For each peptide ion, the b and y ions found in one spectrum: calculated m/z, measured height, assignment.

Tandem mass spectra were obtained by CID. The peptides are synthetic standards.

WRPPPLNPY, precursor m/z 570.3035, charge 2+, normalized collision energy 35
[182.0812,1] y1
[279.1339,80] y2
[343.1877,69] b2
[393.1768,9] y3
[431.2401,5] b7(2+)
[479.7665,19] b8(2+)
[700.3665,1] y6
[747.4301,14] b6
[797.4192,94] y7
[861.4730,100] b7

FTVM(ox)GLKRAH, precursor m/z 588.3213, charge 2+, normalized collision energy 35
[227.1139,11] y2
[249.1234,20] b2
[341.2114,3] y6(2+)
[348.1918,9] b3
[383.2150,57] y3
[397.2175,3] b7(2+)
[414.7291,37] y7(2+)
[464.2633,74] y8(2+)
[475.2680,14] b8(2+)
[495.2272,17] b4
[511.3099,100] y4
[514.7871,29] y9(2+)
[552.2487,23] b5
[624.3940,11] y5
[665.3327,14] b6
[681.4155,66] y6
[793.4277,6] b7
[828.4509,17] y7
[927.5193,11] y8
[949.5288,14] b8
[1020.5659,54] b9

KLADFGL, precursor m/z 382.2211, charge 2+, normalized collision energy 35
[132.1019,18] y1
[189.1234,21] y2
[242.1863,12] b2
[313.2234,26] b3
[316.6738,7] b6(2+)
[336.1918,16] y3
[428.2504,21] b4
[451.2187,28] y4
[522.2559,19] y5
[575.3188,39] b5
[632.3402,100] b6
[635.3399,1] y6

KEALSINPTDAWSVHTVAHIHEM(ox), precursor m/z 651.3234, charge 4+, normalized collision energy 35
[228.1041,1] y5(3+)
[258.1448,2] b2
[265.1526,1] b5(2+)
[295.0958,2] y2
[329.1819,2] b3
[341.6525,2] y5(2+)
[364.1748,1] y9(3+)
[377.1711,2] y6(2+)
[378.7162,4] b7(2+)
[426.2083,3] y11(3+)
[427.2425,3] b8(2+)
[432.1548,3] y3
[442.2660,7] b4
[477.2291,7] y8(2+)
[488.2347,6] y12(3+)
[511.9138,6] y13(3+)
[529.2980,14] b5
[535.2798,6] b10(2+)
[545.2388,11] y4
[550.2560,5] y14(3+)
[570.7984,4] b11(2+)
[583.9386,2] y15(3+)
[584.2968,3] b16(3+)
[595.2928,10] y10(2+)
[616.2896,100] y16(3+)
[617.3196,16] b17(3+)
[638.8088,21] y11(2+)
[640.9987,3] b18(3+)
[642.3821,75] b6
[663.8381,1] b12(2+)
[682.2977,4] y5
[686.6849,3] b19(3+)
[691.9985,3] y18(3+)
[707.3541,2] b13(2+)
[721.0092,6] y19(3+)
[724.3796,3] b20(3+)
[731.8484,36] y12(2+)
[753.3348,8] y6
[756.4250,37] b7
[758.7039,9] y20(3+)
[767.3670,25] y13(2+)
[770.0659,8] b21(3+)
[782.3829,4] y21(3+)
[813.0801,11] b22(3+)
[825.4177,77] b15(2+)
[852.4033,3] y7
[853.4778,3] b8
[875.9416,18] b16(2+)
[923.9307,79] y16(2+)
[925.4758,32] b17(2+)
[953.4509,3] y8
[954.5255,3] b9
[960.9943,2] b18(2+)
[980.9521,11] y17(2+)
[1037.4941,2] y18(2+)
[1069.5524,1] b10
[1090.5099,1] y9
[1137.5522,2] y20(2+)
[1140.5895,2] b11

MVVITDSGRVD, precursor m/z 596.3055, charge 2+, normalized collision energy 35
[231.1162,14] b2
[233.1132,4] y2
[330.1846,12] b3
[389.2143,3] y3
[431.7169,4] y8(2+)
[443.2686,8] b4
[446.2358,7] y4
[480.2526,27] b9(2+)
[481.2511,13] y9(2+)
[529.7868,100] b10(2+)
[530.7853,41] y10(2+)
[533.2678,9] y5
[544.3163,9] b5
[648.2947,13] y6
[659.3433,4] b6
[746.3753,4] b7
[749.3424,26] y7
[803.3968,3] b8
[862.4265,18] y8
[959.4979,8] b9
[961.4949,19] y9
[1058.5663,4] b10
[1060.5634,1] y10